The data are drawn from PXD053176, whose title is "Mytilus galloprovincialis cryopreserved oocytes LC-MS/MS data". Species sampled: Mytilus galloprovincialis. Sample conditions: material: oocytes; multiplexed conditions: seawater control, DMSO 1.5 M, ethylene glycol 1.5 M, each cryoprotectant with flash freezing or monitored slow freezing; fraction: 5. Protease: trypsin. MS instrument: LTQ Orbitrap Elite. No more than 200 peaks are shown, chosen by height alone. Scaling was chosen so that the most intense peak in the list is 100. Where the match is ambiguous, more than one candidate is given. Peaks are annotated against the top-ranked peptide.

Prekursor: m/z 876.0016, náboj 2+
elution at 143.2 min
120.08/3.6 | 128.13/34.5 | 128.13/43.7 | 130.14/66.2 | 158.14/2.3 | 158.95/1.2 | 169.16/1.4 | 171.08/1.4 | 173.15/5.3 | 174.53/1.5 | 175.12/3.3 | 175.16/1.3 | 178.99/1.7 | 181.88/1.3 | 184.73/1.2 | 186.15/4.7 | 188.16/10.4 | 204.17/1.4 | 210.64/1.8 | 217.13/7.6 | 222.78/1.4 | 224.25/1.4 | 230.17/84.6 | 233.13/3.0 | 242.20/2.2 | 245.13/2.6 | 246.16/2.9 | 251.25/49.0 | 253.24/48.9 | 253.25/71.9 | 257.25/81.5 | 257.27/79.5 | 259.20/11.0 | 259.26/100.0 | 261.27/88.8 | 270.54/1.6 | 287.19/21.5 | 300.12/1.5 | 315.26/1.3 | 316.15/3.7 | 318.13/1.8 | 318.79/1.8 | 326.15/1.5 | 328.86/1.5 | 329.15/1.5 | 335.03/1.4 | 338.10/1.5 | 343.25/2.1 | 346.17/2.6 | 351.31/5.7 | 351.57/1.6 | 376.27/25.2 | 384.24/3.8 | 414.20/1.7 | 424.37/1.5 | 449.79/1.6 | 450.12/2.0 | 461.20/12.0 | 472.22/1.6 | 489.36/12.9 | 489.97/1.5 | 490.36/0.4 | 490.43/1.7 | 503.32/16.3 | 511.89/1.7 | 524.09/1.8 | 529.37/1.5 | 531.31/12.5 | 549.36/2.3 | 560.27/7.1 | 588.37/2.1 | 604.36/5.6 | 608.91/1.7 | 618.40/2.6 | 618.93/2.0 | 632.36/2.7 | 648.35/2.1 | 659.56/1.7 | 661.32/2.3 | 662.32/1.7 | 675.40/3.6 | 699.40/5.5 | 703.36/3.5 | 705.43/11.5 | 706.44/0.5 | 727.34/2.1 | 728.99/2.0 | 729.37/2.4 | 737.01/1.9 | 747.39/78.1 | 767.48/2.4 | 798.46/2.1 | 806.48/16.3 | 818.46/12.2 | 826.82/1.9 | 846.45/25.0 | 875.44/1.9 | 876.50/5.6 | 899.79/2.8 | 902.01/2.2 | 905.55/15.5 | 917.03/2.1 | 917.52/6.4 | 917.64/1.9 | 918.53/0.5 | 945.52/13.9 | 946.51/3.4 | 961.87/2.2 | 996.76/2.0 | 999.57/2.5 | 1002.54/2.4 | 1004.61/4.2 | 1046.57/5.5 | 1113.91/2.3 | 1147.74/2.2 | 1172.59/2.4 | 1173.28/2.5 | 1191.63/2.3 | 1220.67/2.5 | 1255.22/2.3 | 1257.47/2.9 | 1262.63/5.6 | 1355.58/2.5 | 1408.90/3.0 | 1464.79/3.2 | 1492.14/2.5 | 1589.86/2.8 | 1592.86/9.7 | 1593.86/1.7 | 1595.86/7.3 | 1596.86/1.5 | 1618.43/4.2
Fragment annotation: y1 at 376.27, y2 at 489.36, y3 at 618.40, y4 at 705.43, y5 at 806.48, y6 at 905.55, y7 at 1004.61, b1 at 287.19, b2 at 384.24, b3 at 531.31, b4 at 632.36, b5 at 747.39, b6 at 846.45, b7 at 945.52, b8 at 1046.57, b10 at 1262.63, b5-18 at 729.37, a1 at 259.20, a3 at 503.32, a4 at 604.36, a6 at 818.46, a7 at 917.52, int. TSE-18 at 300.12, int. TDV at 316.15, int. TSE at 318.13, int. PFT at 346.17, int. PFTD at 461.20, int. PFTDV at 560.27, Imm-F at 120.08, cleaved tag at 230.17, reporter ion at 128.13, reporter ion at 128.13, reporter ion at 130.14, y2 isotope at 490.36, y4 isotope at 706.44, a7 isotope at 918.53
Assignment: (tmt)-GPFTDVVTSELK(tmt)
Conf.: 99%
Other possibilities: none in contention
PTMs: a TMT 6/10/11-plex tag on the N-terminus and a TMT 6/10/11-plex tag on K12; Chemical formula: C74[13C]8H133N15[15N]2O24; Theoretical neutral mass: 1749.9918 Da; Error: -1.8 ppm; Share of listed intensity explained: 43%; Backbone bonds with an ion: 11 of 11; Measured neutral mass: 1749.989 Da; Residues the ladder does not order: none